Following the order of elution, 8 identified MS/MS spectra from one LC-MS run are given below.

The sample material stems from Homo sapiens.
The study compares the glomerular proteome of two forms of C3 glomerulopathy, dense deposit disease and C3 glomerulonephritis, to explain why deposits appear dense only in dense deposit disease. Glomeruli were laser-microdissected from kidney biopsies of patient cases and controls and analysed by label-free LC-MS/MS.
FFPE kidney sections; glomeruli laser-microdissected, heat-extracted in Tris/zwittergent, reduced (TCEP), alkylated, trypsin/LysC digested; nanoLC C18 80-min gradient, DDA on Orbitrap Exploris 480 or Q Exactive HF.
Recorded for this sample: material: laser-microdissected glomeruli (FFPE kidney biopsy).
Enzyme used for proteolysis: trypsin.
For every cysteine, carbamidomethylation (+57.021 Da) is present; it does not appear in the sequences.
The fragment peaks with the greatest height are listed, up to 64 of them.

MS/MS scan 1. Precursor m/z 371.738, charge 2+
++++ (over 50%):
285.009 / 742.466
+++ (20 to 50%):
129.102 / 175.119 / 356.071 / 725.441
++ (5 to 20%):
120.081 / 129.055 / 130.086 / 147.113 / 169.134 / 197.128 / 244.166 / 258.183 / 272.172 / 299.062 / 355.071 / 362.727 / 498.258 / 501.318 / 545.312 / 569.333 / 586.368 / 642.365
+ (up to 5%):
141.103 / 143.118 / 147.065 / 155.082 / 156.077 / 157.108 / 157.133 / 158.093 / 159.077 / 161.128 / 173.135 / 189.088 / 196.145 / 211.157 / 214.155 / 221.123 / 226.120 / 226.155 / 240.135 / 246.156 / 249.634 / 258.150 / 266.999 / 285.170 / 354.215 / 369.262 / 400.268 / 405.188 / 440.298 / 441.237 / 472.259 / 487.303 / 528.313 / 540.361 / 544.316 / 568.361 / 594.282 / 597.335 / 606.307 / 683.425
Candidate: RVIAGAR
Assignment confidence: 90%
Ion assignments: 157.11 (y1-H2O), 158.09 (y1-NH3), 175.12 (y1), 246.16 (y2), 285.17 (y3-H2O), 369.26 (b3), 440.30 (b4), 487.30 (y5), 540.36 (a6), 568.36 (b6), 586.37 (y6), 742.47 (parent)

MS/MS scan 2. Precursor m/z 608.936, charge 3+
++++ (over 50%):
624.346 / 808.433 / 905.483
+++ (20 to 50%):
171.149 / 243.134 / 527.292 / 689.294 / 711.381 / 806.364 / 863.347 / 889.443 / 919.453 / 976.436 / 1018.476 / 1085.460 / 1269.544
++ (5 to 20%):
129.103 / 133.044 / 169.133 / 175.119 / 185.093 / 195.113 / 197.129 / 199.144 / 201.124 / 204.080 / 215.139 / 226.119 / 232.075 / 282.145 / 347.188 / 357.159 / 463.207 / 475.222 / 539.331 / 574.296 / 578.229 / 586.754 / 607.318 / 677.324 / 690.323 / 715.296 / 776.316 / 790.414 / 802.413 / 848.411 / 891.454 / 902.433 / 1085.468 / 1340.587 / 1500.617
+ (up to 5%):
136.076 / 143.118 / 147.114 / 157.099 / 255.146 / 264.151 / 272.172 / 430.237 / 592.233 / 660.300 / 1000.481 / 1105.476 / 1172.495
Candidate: GAPVCAPSPCLHDGACR
Assignment confidence: 90%
Ion assignments: 133.04 (imm(C(cam))), 175.12 (y1), 226.12 (b3), 463.21 (y4), 586.75 (y10++), 715.30 (y6), 1085.46 (y9), 1172.50 (y10), 1269.54 (y11), 1340.59 (y12), 1500.62 (y13)
Probably mixed in: KYQEQELPPSPPSAPR [z=3] - 272.17 (y2), 527.29 (y5), 624.35 (y6), 677.32 (b5), 711.38 (y7), 806.36 (b6), 808.43 (y8), 905.48 (y9), 919.45 (b7)

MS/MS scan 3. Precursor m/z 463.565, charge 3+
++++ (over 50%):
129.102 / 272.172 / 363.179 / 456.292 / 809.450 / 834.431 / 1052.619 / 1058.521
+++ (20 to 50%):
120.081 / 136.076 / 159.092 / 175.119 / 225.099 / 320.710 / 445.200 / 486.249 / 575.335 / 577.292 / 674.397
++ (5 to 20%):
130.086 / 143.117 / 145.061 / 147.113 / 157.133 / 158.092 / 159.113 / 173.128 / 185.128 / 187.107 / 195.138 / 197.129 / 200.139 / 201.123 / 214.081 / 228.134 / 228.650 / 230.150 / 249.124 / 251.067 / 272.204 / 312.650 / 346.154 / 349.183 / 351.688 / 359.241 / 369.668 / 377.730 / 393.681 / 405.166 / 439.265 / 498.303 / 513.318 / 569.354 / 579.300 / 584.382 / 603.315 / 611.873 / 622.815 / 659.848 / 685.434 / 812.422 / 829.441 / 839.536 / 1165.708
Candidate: GSSVSHCVLVGMR
Assignment confidence: 99%
Ion assignments: 145.06 (b2), 158.09 (y1-NH3), 175.12 (y1), 214.08 (b3-H2O), 346.15 (y3-NH3), 363.18 (y3), 486.25 (y8++), 575.34 (y5), 579.30 (y10++), 622.82 (y11++), 674.40 (y6), 834.43 (y7), 1058.52 (y9)

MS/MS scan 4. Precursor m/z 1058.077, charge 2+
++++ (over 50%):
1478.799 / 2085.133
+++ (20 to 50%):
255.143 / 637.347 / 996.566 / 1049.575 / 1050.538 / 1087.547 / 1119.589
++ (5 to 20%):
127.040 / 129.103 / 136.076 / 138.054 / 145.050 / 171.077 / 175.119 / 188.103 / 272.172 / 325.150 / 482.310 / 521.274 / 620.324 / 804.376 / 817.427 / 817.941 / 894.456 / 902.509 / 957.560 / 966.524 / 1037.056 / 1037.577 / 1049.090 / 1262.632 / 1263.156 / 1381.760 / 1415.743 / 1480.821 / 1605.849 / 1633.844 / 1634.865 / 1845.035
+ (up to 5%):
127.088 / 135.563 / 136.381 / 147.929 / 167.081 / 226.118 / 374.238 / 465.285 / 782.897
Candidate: SPQPARPGSAAVPGAAFAPIPR
Assignment confidence: 90%
Ion assignments: 167.08 (b2-H2O), 175.12 (y1), 226.12 (int(PQ)), 255.14 (y2-NH3), 272.17 (y2), 465.29 (y4-NH3), 482.31 (y4), 620.32 (b6-NH3), 637.35 (b6), 817.43 (b18++), 996.57 (y10), 1049.58 (parent-NH3++), 1119.59 (b12), 1381.76 (y15), 1415.74 (b16), 1478.80 (y16), 1605.85 (a18), 1633.84 (b18)

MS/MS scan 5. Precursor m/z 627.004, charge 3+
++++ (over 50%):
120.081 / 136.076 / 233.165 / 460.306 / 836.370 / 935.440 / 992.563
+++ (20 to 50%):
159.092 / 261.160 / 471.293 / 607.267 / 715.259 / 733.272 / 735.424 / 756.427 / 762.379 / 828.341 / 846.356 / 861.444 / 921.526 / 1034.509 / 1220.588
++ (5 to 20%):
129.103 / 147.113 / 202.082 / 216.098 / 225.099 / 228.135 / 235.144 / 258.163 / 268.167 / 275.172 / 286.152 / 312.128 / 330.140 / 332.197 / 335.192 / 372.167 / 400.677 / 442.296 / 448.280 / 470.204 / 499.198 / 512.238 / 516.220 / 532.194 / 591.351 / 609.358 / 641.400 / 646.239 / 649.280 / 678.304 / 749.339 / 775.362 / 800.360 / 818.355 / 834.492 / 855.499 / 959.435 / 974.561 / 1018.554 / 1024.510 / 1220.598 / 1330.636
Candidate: LHPGDELVYVDGIPVAGK
Assignment confidence: 90%
Ion assignments: 129.10 (y1-H2O), 136.08 (imm(Y)), 147.11 (y1), 275.17 (y3), 471.29 (y5), 641.40 (y7), 756.43 (y8), 762.38 (b7), 855.50 (y9), 861.44 (b8), 1018.55 (y10), 1024.51 (b9), 1220.60 (b11-H2O)
Probably mixed in: FLASVSTVLTSK [z=2] - 261.16 (b2), 332.20 (b3), 335.19 (y3), 448.28 (y4), 735.42 (y7), 834.49 (y8), 921.53 (y9), 992.56 (y10)

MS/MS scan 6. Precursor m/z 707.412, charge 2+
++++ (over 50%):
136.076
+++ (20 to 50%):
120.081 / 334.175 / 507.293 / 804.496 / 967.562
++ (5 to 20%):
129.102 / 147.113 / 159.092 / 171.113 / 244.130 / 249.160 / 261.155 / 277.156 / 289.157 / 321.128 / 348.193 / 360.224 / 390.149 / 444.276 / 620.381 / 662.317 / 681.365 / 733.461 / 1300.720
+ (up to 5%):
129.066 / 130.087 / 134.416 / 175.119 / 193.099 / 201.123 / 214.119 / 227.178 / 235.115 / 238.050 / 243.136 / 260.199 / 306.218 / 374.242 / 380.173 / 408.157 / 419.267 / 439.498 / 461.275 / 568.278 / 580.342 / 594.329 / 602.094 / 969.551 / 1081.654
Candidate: IGYIYALLFVNK
Assignment confidence: 99%
Ion assignments: 120.08 (imm(F)), 129.10 (y1-H2O), 130.09 (y1-NH3), 136.08 (imm(Y)), 147.11 (y1), 171.11 (b2), 214.12 (int(VN)), 227.18 (int(LL)), 244.13 (y2-NH3), 249.16 (int(YI-CO)), 261.16 (y2), 277.16 (int(YI)), 334.18 (b3), 348.19 (int(IYA)), 360.22 (y3), 374.24 (int(LLF)), 461.28 (int(IYAL)), 507.29 (y4), 620.38 (y5), 681.37 (b6), 733.46 (y6), 804.50 (y7), 967.56 (y8), 1300.72 (y11)

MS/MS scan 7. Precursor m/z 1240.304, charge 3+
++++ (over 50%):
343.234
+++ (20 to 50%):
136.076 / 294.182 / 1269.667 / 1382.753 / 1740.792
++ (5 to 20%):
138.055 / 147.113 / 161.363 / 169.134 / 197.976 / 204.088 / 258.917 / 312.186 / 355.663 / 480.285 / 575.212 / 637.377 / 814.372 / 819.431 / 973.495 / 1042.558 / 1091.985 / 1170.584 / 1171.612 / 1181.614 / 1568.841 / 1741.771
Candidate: YTLNDTGLLGDDVEYAPLTVSVIVQDEGVDAIPVK
Assignment confidence: 90%
Ion assignments: 136.08 (imm(Y)), 147.11 (y1), 343.23 (y3), 973.50 (b9-H2O), 1042.56 (y10), 1170.58 (y11), 1171.61 (y22++), 1269.67 (y12), 1382.75 (y13), 1568.84 (y15), 1740.79 (b16)

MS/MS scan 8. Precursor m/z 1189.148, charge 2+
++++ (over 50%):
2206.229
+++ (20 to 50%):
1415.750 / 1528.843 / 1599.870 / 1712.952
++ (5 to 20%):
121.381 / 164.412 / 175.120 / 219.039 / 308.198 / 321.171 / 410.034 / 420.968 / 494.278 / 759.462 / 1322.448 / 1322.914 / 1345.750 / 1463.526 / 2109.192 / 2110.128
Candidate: GNPPLWLALANNLEDIASTLVR
Assignment confidence: 90%
Ion assignments: 175.12 (y1), 308.20 (int(PPL)), 494.28 (int(PPLW)), 759.46 (y7), 1415.75 (y13), 1528.84 (y14), 1599.87 (y15), 1712.95 (y16), 2109.19 (y19), 2206.23 (y20)